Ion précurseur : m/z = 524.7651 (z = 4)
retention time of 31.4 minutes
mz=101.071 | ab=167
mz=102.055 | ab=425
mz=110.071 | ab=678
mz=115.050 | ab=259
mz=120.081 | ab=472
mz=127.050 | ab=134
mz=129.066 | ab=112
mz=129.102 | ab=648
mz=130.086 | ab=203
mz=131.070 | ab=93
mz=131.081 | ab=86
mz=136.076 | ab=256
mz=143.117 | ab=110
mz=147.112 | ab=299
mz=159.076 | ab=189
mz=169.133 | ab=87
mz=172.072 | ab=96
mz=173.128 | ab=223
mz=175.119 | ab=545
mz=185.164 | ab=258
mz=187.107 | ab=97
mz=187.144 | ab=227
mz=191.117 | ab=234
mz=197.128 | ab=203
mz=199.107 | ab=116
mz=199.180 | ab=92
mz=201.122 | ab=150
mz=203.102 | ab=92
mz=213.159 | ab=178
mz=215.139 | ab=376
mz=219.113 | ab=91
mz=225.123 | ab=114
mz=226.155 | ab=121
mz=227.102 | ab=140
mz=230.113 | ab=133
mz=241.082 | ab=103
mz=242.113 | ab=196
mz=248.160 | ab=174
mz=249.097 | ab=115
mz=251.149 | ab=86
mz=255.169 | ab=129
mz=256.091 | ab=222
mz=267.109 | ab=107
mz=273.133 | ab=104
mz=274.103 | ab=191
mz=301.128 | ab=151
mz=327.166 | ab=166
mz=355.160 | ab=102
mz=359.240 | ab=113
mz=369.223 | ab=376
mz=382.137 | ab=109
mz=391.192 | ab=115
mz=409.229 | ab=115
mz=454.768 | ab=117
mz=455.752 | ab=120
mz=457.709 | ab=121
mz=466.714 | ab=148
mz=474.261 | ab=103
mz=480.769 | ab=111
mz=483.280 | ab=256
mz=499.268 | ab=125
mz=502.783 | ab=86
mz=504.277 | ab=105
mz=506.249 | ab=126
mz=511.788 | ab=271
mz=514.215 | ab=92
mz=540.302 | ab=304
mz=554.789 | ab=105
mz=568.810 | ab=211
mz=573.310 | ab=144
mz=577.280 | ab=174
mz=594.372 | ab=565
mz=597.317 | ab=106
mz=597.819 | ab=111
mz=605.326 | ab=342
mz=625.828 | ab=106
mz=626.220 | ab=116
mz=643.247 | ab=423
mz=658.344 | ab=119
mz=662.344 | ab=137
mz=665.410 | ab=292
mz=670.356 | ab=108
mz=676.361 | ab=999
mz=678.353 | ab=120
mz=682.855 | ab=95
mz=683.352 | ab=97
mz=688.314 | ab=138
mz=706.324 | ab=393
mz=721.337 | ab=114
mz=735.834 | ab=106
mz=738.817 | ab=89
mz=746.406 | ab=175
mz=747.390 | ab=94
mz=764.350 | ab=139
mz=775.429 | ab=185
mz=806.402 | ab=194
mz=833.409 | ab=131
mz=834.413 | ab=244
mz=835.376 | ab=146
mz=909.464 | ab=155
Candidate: ASTLTEEGGGGGGGGGSVAPKPPR (secure, 99%)
PTMs: none | Chemical formula: C86H142N28O33 | Precursor mass error: +0.9 ppm | Explained intensity: 24% | Cleavages seen: 14 of 23 | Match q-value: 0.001 | Protein match: Zinc finger protein 384 (ZNF384, Q8TF68) | Stretches of unproven order: A1-S2, T3-T5, G16-V18, P20-K21
Peak identities:
mz,ion
175.119,y1
369.223,y3
594.372,y5
665.410,y6
454.768,y9++
483.280,y10++
511.788,y11++
540.302,y12++
568.810,y13++
597.317,y14++
625.828,y15++
682.855,y17++
159.076,b2
474.261,b5
502.783,y11-H2O++
242.113,b3-H2O
131.081,a2
172.072,int. GGG
102.055,E immonium
597.819,y14++ M+1
683.352,y17++ M+1

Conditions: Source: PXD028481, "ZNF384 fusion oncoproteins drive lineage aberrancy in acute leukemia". The biological source of the sample is Homo sapiens. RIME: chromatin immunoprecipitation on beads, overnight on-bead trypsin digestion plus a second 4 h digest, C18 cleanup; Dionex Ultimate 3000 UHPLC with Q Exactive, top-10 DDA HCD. Recorded for this sample: extract: RIME chromatin immunoprecipitation. Digestion protease: trypsin. Mass spectrometer: Q Exactive. Fragmentation method: HCD.